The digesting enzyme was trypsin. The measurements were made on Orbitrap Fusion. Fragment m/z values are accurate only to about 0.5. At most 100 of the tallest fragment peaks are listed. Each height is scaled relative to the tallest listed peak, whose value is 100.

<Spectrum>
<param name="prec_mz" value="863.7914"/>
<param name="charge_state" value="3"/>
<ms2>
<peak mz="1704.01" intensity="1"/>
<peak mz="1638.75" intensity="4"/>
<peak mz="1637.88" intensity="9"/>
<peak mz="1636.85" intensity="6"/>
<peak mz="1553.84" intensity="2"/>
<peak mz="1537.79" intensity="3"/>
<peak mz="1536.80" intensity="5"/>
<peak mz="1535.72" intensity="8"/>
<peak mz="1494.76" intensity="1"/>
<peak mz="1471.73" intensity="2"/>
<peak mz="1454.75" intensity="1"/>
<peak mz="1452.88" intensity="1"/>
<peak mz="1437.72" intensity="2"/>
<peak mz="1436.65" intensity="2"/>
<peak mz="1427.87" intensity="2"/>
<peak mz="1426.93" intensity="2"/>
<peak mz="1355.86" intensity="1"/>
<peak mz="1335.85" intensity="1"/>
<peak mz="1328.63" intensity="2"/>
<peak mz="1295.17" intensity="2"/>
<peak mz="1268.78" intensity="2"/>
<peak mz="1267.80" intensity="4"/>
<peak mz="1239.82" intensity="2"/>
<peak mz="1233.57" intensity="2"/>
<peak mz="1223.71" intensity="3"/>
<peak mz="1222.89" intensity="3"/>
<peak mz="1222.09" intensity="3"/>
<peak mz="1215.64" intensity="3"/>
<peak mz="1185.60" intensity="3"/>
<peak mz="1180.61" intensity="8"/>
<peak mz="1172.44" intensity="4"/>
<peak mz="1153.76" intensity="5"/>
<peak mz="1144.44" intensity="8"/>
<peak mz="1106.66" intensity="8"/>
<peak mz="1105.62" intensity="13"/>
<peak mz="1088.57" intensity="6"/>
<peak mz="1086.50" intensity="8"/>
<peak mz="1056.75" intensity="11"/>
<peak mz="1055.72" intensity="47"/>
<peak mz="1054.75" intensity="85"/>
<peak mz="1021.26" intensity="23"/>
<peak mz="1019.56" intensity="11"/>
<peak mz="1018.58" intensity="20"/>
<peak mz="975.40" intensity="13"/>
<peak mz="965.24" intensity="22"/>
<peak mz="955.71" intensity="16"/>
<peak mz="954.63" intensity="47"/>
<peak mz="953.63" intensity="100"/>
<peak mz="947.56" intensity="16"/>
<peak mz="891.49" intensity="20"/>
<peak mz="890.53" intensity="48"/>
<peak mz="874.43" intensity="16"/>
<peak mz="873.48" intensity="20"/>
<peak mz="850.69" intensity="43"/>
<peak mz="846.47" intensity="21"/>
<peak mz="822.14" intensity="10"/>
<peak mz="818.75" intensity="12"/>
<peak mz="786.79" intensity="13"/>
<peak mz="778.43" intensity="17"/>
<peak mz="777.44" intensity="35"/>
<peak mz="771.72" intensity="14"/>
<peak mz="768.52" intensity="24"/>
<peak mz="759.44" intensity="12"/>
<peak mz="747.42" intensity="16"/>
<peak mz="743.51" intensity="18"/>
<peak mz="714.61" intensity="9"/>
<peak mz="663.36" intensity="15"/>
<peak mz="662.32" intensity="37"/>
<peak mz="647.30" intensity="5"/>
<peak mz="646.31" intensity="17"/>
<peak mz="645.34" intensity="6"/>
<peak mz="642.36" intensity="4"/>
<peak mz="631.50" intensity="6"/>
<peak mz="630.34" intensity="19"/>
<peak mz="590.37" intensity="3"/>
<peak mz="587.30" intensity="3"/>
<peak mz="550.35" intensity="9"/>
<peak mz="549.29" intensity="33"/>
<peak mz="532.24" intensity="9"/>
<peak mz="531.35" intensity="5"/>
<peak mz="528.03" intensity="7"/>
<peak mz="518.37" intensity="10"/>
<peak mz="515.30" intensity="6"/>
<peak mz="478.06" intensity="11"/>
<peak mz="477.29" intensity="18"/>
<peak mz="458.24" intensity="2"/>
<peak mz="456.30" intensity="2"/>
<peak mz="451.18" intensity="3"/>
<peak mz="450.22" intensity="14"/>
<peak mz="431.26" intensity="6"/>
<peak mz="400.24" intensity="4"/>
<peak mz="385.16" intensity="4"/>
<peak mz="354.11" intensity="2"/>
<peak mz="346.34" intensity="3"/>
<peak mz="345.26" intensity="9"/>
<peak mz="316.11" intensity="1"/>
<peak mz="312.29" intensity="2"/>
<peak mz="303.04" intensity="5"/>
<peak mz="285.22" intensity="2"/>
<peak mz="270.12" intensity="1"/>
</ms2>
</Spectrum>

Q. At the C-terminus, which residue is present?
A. Lysine [K].

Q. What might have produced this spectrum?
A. [Carbamidomethyl]-SSAFVIDIGASGC[Carbamidomethyl]NVTPIIDGIVVK [0.90]

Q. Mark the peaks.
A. y(3)+ at 345.26 | y(4)+ at 458.24 | y(5)+ at 515.30 | y(6)+ at 630.34 | y(7)+ at 743.51 | y(9)+ at 953.63 | y(9)++ at 477.29 | y(10)+ at 1054.75 | y(10)++ at 528.03 | y(11)+ at 1153.76 | y(12)+ at 1267.80 | y(13)+ at 1427.87 | y(13)++ at 714.61 | y(15)++ at 786.79 | y(16)++ at 822.14 | y(17)++ at 850.69 | y(20)++ at 1021.26 | y(22)++ at 1144.44 | b(3)+ at 303.04 | b(4)+ at 450.22 | b(5)+ at 549.29 | b(7)+ at 777.44 | b(8)+ at 890.53 | b(9)+ at 947.56 | b(10)+ at 1018.58 | b(11)+ at 1105.62 | b(14)+ at 1436.65 | b(15)+ at 1535.72 | b(15)++ at 768.52 | b(16)+ at 1636.85 | b(16)++ at 818.75 | b(24)++ at 1222.09 | b(3)-H2O+ at 285.22 | b(5)-H2O+ at 531.35 | b(7)-H2O+ or b(15)-H2O++ at 759.44 | b(4)+ isotope at 451.18 | b(5)+ isotope at 550.35 | y(6)+ isotope at 631.50 | b(7)+ isotope at 778.43 | b(8)+ isotope at 891.49 | y(9)+ isotope at 954.63 | b(10)+ isotope at 1019.56 | y(10)+ isotope at 1055.72 | b(11)+ isotope at 1106.66 | y(12)+ isotope at 1268.78 | b(14)+ isotope at 1437.72 | b(15)+ isotope at 1536.80